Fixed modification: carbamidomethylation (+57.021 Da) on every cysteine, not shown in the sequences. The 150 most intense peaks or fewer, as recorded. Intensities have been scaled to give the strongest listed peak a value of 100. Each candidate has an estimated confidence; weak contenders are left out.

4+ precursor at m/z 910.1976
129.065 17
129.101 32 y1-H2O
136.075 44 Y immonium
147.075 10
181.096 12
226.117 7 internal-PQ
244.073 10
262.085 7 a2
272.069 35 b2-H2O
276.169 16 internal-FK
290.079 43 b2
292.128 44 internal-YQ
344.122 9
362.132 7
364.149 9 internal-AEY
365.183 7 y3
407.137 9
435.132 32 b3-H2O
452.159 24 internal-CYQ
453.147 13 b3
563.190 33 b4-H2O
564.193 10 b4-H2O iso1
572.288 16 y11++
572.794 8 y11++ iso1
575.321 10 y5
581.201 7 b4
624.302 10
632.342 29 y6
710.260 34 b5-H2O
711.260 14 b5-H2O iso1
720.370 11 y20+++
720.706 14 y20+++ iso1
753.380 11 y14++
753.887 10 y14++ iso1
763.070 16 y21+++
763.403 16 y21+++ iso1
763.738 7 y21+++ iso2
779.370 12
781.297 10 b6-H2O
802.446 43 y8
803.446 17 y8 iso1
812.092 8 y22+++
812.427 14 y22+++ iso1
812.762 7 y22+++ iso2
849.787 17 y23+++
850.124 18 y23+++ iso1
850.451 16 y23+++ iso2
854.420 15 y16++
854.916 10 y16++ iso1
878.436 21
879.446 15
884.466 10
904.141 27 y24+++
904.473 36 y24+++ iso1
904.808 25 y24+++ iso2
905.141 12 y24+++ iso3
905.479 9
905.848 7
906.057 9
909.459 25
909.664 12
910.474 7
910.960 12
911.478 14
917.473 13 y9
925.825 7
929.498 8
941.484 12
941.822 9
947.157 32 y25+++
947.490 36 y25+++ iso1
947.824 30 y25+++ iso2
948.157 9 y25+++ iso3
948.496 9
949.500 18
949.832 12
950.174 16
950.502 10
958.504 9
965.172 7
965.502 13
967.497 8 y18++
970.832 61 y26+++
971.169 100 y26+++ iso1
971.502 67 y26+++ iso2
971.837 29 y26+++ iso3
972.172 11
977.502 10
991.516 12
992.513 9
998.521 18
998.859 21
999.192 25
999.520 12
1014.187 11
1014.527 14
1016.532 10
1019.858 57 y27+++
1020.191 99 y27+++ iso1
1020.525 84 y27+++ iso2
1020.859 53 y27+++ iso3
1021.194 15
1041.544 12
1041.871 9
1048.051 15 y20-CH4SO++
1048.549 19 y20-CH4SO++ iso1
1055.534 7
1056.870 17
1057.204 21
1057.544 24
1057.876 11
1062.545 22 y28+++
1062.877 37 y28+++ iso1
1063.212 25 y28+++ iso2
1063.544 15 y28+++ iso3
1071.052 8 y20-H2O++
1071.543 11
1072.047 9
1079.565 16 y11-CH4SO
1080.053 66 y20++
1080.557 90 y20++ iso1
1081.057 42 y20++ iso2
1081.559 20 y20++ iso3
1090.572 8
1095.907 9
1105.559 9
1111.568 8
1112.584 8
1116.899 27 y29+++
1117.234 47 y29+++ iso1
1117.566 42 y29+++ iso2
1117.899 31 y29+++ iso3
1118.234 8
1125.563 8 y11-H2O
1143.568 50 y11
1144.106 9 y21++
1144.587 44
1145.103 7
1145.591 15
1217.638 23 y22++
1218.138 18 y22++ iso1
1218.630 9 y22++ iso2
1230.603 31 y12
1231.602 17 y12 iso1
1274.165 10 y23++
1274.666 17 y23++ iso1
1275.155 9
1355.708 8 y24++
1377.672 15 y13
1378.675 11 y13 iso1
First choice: ECYQFAEYLFKPQLISDKFSPEDGLGPLM[Oxidation]AK - 99%
Formula: C167H249N37O50S2
Monoisotopic mass: 3636.7520 Da
Explained intensity: 74%
Cleavages seen: 21 of 30
Source protein: Actin-related protein 7 (ARP7, Q12406)
Position in protein: 305-335
Precursor neutral mass: 3636.761 Da
Stretches of unproven order: E1-C2, P12-Q13, S16-D17, P21-E22, G24-L25, P27-L28, M29-K31

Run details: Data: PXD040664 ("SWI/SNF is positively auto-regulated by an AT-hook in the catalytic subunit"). Sample from Saccharomyces cerevisiae. Cleavage enzyme: trypsin. Fragment spectra were generated by HCD and measured on LTQ Orbitrap Elite.